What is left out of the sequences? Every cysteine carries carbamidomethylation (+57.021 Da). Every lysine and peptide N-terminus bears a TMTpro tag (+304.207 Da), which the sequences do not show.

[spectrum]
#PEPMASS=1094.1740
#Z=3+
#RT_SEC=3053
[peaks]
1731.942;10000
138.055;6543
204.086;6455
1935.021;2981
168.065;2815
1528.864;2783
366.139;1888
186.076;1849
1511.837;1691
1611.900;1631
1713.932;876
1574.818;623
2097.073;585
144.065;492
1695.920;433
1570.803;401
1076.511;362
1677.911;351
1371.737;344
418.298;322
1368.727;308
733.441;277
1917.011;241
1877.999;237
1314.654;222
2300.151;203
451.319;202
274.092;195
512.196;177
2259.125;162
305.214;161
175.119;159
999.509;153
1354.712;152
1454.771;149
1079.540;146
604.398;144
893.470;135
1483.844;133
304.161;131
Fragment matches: 451.32: y1+; 418.30: b1+; 604.40: b3+; 733.44: b4+; 893.47: b5+; 138.06: oxonium HexNAc fragment; 144.07: oxonium HexNAc fragment; 168.07: oxonium HexNAc-2H2O; 186.08: oxonium HexNAc-H2O; 204.09: oxonium HexNAc; 274.09: oxonium NeuAc-H2O; 366.14: oxonium HexHexNAc; 1528.86: Y0+; 1731.94: Y1+; 1935.02: Y2+; 2097.07: Y3+; 2259.13: Y4+; 305.21: intact tag
Rank 1: LSVECANK with an N-glycan of about 1752 Da, composition not settled
Confidence: high, 90%

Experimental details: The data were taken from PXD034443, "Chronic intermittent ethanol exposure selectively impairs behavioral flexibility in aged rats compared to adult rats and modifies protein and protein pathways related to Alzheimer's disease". The analysed material came from Rattus norvegicus. Recorded for this sample: material: hippocampus; time: aged (70 weeks old at start); tmt mix: ethanol gavage and water gavage rats; fraction: 24. The protein sample was treated with trypsin for digestion. The mass spectrometer used for acquisition was Q Exactive HF.